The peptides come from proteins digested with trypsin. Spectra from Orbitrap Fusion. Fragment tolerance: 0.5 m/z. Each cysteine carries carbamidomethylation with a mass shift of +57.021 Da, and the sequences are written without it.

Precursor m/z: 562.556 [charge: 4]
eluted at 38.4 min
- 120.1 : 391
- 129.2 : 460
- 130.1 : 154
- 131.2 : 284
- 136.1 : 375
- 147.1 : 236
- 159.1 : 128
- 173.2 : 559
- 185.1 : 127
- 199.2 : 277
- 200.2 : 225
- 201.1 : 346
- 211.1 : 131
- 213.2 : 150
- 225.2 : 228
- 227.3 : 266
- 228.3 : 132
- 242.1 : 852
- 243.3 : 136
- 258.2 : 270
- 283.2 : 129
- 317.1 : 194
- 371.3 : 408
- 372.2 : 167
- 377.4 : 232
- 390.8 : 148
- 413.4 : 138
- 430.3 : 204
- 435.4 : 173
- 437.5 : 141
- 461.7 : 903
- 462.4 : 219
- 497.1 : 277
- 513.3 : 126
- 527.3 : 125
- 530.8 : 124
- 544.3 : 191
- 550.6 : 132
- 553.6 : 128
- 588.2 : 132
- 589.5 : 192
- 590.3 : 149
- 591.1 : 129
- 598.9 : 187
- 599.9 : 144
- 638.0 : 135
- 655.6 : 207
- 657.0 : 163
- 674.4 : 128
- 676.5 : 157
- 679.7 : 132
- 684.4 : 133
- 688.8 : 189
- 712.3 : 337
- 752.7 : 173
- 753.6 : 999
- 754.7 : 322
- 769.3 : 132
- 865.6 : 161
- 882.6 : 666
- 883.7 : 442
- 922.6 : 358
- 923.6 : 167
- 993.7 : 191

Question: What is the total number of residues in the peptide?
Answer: Length: 18 residues.

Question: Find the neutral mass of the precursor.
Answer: The neutral mass is 2246.195 Da, from (m/z − 1.00728) × 4.

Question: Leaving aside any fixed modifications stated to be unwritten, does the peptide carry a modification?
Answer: No, none to report.

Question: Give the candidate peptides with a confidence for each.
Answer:
  ILKENNILIQETDWFDKK, high, 95%

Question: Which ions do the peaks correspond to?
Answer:
mz,ion
147.1,y1
598.9,y9^2
655.6,y10^2
437.5,y10^3
882.6,y14^2
227.3,b2
413.4,b7^2
129.2,y1-H2O
258.2,y2-NH3
199.2,a2
120.1,imm F
159.1,imm W

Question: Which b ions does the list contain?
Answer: b2 and b7.

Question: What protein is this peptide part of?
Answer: Periplasmic chaperone PpiD (ppiD, P57550), residues 407 to 424.